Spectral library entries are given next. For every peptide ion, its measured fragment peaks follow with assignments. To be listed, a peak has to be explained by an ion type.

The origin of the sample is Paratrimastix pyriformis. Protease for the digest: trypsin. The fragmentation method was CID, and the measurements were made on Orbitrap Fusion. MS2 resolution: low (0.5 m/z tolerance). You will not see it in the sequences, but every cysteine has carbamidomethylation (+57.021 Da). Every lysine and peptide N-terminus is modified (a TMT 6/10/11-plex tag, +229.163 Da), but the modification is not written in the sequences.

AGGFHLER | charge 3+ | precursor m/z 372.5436
110.20	17	immonium H
120.16	7	immonium F
175.28	15	y1+
277.78	57	y4++
304.31	25	y2+
350.34	54	b5++
358.38	3	b2+
366.61	13	precursor-H2O+++
406.82	7	b6++
408.33	5	y7++
415.31	23	b3+
416.17	2	b3+ isotope
417.25	100	y3+
418.25	8	y3+ isotope
471.42	12	b7++
554.28	15	y4+
555.23	2	y4+ isotope
562.29	85	b4+
699.39	3	b5+
How sure: 0.99

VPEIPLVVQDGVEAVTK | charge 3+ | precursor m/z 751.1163
329.36	10	b1+
376.37	67	y1+
377.35	17	y1+ isotope
477.29	77	y2+
478.29	23	y2+ isotope
489.54	8	b7++
555.41	3	b3+
576.36	25	y3+
577.32	7	y3+ isotope
647.43	14	y4+
648.47	5	y4+ isotope
668.37	16	b4+
669.57	4	b4+ isotope
689.39	14	b11++
776.47	19	y5+
777.48	7	y5+ isotope
803.46	11	b13++
838.82	76	b14++
878.63	5	b6+
879.56	4	b6+ isotope
888.44	100	b15++
938.98	89	b16++
977.68	12	b7+
978.62	8	b7+ isotope
1076.69	7	b8+
1077.64	5	b8+ isotope
1257.73	6	y10-NH3+
How sure: 0.99

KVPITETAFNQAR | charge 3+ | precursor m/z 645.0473
294.32	24	b1++
343.66	95	b2++
392.42	18	b3++
448.82	89	b4++
488.31	13	y4+
499.24	24	b5++
554.95	16	b6-H2O++
563.99	100	b6++
587.40	29	b1+
605.40	54	b7-H2O++
624.25	30	y11++
635.29	39	y5+
639.08	43	precursor-H2O+++
649.91	23	b8++
686.54	40	b2+
706.28	35	y6+
723.39	35	b9++
780.42	28	b10++
807.38	45	y7+
808.35	12	y7+ isotope
835.60	9	b11-H2O++
844.49	40	b11++
880.01	22	b12++
896.61	9	b4+
936.43	29	y8+
1037.52	58	y9+
1038.47	26	y9+ isotope
1247.74	63	y11+
1248.57	15	y11+ isotope
How sure: 0.99